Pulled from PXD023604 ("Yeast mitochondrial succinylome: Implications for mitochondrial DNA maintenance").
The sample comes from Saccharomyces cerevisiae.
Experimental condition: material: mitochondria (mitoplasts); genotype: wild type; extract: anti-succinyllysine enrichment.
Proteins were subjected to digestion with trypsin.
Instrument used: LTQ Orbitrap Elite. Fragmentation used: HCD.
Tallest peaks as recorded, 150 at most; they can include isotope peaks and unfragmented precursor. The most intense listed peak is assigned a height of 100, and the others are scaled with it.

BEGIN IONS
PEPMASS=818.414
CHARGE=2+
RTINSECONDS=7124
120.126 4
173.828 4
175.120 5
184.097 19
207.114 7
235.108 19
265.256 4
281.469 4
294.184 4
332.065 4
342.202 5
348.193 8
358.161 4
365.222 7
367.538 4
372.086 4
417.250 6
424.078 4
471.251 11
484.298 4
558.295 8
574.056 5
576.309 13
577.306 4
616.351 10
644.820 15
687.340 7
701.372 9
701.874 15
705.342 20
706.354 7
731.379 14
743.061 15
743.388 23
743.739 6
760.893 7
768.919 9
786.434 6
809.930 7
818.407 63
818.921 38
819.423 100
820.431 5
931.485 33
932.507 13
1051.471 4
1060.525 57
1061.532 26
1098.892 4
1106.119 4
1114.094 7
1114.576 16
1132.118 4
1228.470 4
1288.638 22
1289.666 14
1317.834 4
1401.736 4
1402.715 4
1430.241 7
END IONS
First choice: SFLK(+100.02)EISDAQEIR
Posterior probability: 0.90
PTMs: succinylation on K4
Formula: C71H114N18O26
Intensity explained: 40%
Bonds covered: 8 of 12
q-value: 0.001
Taxon: Saccharomyces cerevisiae
Specificity: one end was not made by the enzyme
Order not shown by the fragments: S1-F2, I6-S7, A9-Q10, E11-I12
Peaks accounted for: 175.120 y1+ +R | 417.250 y3+ +EI | 616.351 y5+ +AQ | 731.379 y6+ +D | 931.485 y8+ +IS | 1060.525 y9+ +E | 1288.638 y10+ +K(+100.02) | 644.820 y10++ | 1401.736 y11+ +L | 701.372 y11++ | 235.108 b2+ +SF | 348.193 b3+ +L | 576.309 b4+ +K(+100.02) | 705.342 b5+ +E | 558.295 b4-H2O+ | 687.340 b5-H2O+ | 207.114 a2+ | 342.202 internal-LK(+100.02) | 358.161 internal-K(+100.02)E | 701.874 y11++ isotope | 1061.532 y9+ isotope